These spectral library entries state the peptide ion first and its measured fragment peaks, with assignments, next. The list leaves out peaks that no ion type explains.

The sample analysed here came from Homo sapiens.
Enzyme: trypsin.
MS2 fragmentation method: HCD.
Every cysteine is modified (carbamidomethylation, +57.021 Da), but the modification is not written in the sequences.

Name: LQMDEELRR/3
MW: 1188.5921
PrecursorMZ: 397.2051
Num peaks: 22
102.056 3 imm E
104.054 5 imm M
112.087 3 imm R-NH3
175.119 23 y1
222.656 15 y3^2
225.124 8 b2-NH3
242.151 13 b2
245.077 3 DE internal
247.075 4 MD internal
287.177 8 y4^2
342.694 5 y5-H2O^2
351.699 45 y5^2
409.213 25 y6^2
427.279 3 y3-NH3
466.225 2 y7-NH3^2
474.733 100 y7^2
529.757 21 y8-H2O^2
530.250 70 y8-NH3^2
538.762 44 y8^2
556.322 7 y4-NH3
685.364 3 y5-NH3
800.392 7 y6-NH3
Confidence: 0.99

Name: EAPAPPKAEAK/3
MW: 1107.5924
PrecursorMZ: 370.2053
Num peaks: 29
102.056 19 a1
129.103 63 y1-H2O
130.087 18 y1-NH3
147.113 29 y1
173.092 53 a2
183.077 35 b2-H2O
200.140 5 y2-H2O
201.087 15 b2
218.150 51 y2
266.150 8 PAP internal
280.129 27 b3-H2O
303.512 100 y9^3
322.193 26 y6^2
323.208 11 PPK internal
329.183 7 y3-H2O
347.193 4 y3
361.715 11 y7-H2O^2
363.204 8 PAPP internal
406.238 25 y8^2
418.230 21 y4
426.236 6 PKAE internal
454.765 17 y9^2
523.289 25 PPKAE internal
546.326 9 y5
594.328 13 PPKAEA internal
625.374 17 y6-H2O
643.378 77 y6
740.431 63 y7
811.470 8 y8
Confidence: 0.99

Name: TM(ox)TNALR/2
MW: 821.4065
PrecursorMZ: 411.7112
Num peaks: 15
104.054 10 imm M
158.093 8 y1-NH3
175.119 53 y1
185.093 9 b2-CH4SO
231.081 6 b2-H2O
249.091 17 b2
288.203 7 y2
352.182 15 y6-H2O^2
359.241 12 y3
379.712 15 precursor-CH4SO^2
402.711 18 precursor-H2O^2
456.257 6 y4-NH3
473.282 26 y4
556.320 14 y5-H2O
574.332 100 y5
Confidence: 0.99

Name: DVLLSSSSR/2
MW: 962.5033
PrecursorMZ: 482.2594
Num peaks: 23
112.088 2 imm R-NH3
158.093 5 y1-NH3
173.129 6 LS-CO internal
175.119 30 y1
187.108 71 a2
199.181 16 LL-CO internal
201.123 4 LS internal
215.103 71 b2
227.176 7 LL internal
245.125 3 y2-NH3
300.193 2 a3
328.187 28 b3
332.156 2 y3-NH3
349.184 3 y3
366.206 3 y7-H2O^2
436.216 17 y4
441.271 3 b4
505.238 4 y5-H2O
523.248 100 y5
618.320 4 y6-H2O
636.332 69 y6
731.408 2 y7-H2O
749.416 55 y7
Confidence: 0.99